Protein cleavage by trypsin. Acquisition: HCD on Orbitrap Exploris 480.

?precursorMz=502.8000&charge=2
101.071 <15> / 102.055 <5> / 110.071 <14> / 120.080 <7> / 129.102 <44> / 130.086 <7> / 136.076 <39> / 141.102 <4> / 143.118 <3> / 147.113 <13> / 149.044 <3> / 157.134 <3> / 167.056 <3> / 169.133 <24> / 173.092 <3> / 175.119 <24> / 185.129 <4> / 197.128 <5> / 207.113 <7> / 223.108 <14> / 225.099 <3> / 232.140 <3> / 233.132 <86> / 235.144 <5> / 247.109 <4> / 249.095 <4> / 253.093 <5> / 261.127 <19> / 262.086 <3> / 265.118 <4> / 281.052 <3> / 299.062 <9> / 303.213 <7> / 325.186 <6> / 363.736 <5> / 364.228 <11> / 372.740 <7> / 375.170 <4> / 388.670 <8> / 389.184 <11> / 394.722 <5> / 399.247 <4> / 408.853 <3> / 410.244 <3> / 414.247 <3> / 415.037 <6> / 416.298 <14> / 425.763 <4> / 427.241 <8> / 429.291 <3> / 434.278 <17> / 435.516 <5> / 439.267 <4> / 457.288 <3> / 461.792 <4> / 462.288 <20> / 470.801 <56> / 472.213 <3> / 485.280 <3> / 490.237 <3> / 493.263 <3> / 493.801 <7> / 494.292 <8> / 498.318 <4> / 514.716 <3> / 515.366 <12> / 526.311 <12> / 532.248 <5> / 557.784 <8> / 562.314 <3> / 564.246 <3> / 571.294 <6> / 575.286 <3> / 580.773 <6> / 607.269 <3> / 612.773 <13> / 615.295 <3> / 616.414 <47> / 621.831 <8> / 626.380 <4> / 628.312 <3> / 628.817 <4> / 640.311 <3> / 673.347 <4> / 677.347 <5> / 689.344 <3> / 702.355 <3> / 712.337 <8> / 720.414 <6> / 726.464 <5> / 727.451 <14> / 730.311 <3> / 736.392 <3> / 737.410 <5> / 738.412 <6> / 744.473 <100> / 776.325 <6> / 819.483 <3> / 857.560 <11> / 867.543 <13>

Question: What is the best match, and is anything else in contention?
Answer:
  M[Oxidation]IQTVIKR [0.99]

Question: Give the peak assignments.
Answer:
  175.119 y(1)
  303.213 y(2)
  416.298 y(3)
  515.366 y(4)
  616.414 y(5)
  744.473 y(6)
  372.740 y(6)++
  857.560 y(7)
  261.127 b(2)
  389.184 b(3)
  490.237 b(4)
  726.464 y(6)-H2O
  727.451 y(6)-NH3
  363.736 y(6)-H2O++
  364.228 y(6)-NH3++
  197.128 b(2)-CH4SO
  325.186 b(3)-CH4SO
  571.294 b(5)-H2O
  233.132 a(2)
  470.801 precursor-CH4SO++
  101.071 Imm-Q
Another precursor seems to contribute: NRGVVM[Oxidation]NPVDHPM[Oxidation]GGGEGR [z=4] - y(2) 232.140, b(4) 427.241, b(5) 526.311, y(6) 532.248, b(6) 673.347